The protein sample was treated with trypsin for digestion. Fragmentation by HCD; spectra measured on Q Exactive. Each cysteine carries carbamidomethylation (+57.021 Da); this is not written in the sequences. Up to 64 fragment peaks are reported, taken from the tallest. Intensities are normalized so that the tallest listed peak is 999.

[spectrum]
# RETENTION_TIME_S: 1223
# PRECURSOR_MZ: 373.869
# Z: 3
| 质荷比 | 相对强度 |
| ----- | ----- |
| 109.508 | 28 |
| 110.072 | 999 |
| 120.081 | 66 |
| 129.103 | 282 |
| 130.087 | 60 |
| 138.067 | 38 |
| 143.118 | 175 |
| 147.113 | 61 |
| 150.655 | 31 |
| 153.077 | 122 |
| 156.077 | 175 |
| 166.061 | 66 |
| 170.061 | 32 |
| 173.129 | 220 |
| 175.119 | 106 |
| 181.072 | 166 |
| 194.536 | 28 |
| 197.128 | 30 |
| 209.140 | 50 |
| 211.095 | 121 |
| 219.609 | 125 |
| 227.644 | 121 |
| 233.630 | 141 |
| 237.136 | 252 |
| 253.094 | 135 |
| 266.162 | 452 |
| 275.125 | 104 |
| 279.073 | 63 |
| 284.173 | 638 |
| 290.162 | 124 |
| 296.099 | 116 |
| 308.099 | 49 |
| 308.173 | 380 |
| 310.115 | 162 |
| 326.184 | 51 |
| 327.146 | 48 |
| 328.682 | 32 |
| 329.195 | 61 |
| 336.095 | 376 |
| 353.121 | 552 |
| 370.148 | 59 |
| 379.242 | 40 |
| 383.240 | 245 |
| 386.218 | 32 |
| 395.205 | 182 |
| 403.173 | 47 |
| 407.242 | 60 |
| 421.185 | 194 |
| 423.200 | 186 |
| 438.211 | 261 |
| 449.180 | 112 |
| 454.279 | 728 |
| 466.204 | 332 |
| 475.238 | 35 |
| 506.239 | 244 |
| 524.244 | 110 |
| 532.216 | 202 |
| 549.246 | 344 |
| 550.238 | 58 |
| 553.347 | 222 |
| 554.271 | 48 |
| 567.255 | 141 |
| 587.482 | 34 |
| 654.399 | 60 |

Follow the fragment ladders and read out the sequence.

With a charge of 3+, the precursor at m/z 373.869 amounts to 1118.585 Da as a neutral molecule.

y series from the C-terminal end, starting value H2O + H+ (19.018):
y1 147.113: +128.095 = K
y2 284.173: +137.060 = H
y3 383.240: +99.067 = V
y4 454.279: +71.039 = A
y5 553.347: +99.068 = V
y6 654.399: +101.052 = T
From the final y ion to the whole peptide (MH+): 465.19 = unidentified residues

The b ladder begins at 1.007 (a proton) and is read from the N-terminus:
b1 181.072: +180.065 = H with the terminal +43.01
b2 296.099: +115.027 = D
b3 353.121: +57.022 = G
b4 466.204: +113.083 = L/I
b5 567.255: +101.051 = T

The matched peptide reads [+43.0058]-HDGITVAVHK and has a calculated mass of 1118.583 Da. The ladders do not distinguish L from I.

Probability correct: 0.85
Fragment matches: 110.07 (Imm-H); 454.28 (y4); 284.17 (y2); 353.12 (b3); 266.16 (y2-H2O); 308.17 (int. AVH); 549.25 (b5-H2O); 466.20 (b4); 129.10 (y1-H2O); 438.21 (a4); 237.14 (int. VH); 383.24 (y3); 553.35 (y5); 181.07 (b1); 567.26 (b5); 153.08 (a1); 227.64 (y4^2); 296.10 (b2); 275.13 (b5-H2O^2); 147.11 (y1); 407.24 (int. VAVH); 130.09 (y1-NH3); 654.40 (y6); 209.14 (int. VH-CO)